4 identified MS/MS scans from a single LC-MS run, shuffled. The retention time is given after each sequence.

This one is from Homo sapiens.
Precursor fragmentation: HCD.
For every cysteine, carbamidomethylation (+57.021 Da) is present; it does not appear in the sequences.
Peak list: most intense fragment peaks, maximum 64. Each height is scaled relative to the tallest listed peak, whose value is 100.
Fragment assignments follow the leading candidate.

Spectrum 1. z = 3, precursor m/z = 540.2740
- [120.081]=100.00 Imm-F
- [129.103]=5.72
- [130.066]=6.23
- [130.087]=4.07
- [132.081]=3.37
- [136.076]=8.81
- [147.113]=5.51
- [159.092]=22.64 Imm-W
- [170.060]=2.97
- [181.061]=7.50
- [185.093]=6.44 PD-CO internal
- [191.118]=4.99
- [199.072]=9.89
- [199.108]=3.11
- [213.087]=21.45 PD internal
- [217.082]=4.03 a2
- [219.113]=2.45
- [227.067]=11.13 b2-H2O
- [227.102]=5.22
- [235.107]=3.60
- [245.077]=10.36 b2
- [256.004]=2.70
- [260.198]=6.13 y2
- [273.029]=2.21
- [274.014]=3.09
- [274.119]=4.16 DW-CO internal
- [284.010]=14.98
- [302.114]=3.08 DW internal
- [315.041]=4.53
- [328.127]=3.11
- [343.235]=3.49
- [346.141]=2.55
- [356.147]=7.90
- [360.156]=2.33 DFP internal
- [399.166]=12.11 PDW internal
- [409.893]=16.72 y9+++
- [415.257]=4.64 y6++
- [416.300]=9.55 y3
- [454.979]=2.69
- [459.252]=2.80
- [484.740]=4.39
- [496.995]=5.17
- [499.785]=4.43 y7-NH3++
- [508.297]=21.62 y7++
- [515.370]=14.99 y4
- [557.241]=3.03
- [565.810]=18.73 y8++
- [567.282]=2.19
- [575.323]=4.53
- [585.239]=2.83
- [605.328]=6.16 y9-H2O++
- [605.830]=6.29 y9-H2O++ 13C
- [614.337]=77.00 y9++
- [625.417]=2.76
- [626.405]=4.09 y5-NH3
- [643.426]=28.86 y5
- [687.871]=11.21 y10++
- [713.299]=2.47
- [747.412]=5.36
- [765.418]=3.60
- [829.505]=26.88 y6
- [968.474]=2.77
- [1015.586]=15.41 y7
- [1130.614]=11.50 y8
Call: EDFPDWWQVRKL
ID confidence: 0.99
tR = 52.0 min

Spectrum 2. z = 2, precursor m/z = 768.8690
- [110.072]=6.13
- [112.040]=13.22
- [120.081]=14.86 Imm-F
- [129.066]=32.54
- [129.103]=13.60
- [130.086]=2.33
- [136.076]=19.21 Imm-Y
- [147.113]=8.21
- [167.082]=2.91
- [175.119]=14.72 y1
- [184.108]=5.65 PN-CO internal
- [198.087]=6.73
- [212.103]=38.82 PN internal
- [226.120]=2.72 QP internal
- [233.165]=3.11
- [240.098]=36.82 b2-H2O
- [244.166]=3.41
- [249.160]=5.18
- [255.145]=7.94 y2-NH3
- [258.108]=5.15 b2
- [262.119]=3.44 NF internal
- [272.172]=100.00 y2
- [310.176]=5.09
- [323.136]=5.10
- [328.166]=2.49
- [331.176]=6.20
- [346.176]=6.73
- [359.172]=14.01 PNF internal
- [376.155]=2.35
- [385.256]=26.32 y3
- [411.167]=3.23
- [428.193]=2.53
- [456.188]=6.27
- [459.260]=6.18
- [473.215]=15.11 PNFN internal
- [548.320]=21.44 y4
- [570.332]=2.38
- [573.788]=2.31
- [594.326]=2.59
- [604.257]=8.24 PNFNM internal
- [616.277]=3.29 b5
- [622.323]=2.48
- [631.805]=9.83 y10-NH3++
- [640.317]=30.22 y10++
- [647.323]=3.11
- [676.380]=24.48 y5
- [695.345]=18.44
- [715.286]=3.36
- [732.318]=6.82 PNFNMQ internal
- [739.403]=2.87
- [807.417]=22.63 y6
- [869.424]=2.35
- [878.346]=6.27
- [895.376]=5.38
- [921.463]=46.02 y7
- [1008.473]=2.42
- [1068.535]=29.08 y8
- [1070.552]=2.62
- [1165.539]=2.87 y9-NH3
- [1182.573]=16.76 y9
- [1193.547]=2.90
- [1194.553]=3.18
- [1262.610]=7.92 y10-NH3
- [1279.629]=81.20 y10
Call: [Acetyl]-SQPNFNMQYIPR
ID confidence: 0.99
tR = 46.5 min

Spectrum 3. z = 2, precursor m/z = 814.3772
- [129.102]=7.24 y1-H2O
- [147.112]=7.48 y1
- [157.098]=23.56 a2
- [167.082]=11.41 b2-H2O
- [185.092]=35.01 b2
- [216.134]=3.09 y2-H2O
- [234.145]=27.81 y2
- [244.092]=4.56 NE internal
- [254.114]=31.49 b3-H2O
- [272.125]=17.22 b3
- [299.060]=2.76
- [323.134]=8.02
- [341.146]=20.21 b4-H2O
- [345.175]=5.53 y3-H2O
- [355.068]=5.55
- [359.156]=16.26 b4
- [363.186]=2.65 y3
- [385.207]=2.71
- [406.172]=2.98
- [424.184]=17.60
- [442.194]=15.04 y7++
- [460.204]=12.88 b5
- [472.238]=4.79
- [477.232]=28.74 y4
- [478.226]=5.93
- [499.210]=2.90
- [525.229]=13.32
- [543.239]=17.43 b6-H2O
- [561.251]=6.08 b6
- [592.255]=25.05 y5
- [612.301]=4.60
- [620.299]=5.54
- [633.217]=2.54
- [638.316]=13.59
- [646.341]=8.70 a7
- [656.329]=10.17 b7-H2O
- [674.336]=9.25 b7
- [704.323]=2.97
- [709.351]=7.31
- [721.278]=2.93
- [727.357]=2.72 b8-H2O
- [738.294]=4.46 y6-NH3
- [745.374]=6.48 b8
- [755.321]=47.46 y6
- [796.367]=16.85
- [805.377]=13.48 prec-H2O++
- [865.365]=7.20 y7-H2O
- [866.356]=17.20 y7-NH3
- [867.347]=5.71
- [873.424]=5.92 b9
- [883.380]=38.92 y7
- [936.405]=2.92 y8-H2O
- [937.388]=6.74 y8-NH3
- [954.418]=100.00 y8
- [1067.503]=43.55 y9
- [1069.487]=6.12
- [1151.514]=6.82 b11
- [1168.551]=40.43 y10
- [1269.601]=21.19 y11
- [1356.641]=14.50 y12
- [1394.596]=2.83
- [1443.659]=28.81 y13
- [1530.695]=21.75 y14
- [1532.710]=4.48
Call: PSSSTTLAQYDNESK
ID confidence: 0.99
tR = 32.1 min

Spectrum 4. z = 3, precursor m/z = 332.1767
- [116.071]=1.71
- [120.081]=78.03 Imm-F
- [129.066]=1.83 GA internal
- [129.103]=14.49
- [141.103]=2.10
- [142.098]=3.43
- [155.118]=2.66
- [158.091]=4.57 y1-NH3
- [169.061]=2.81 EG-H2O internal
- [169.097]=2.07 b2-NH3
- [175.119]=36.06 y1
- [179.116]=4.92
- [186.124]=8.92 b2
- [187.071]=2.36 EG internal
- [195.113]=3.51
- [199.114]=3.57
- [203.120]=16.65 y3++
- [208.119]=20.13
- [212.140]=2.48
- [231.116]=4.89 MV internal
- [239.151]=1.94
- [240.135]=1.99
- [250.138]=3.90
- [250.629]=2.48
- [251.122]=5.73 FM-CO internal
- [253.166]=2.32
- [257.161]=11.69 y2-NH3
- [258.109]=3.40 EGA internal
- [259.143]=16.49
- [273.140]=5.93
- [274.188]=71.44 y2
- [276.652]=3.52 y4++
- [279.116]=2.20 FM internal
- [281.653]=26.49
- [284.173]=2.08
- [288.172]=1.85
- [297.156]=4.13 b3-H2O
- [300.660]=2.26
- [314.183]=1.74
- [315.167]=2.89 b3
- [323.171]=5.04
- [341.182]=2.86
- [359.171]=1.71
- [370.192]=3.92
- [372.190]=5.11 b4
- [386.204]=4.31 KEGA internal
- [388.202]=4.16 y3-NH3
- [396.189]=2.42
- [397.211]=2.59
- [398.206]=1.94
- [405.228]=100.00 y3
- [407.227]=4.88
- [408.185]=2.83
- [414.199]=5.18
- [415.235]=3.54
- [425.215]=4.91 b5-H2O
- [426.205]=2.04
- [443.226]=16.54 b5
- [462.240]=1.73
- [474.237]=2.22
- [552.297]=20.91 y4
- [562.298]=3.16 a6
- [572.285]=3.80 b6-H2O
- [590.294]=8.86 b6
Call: GKEGAFMVR
ID confidence: 0.99
tR = 32.4 min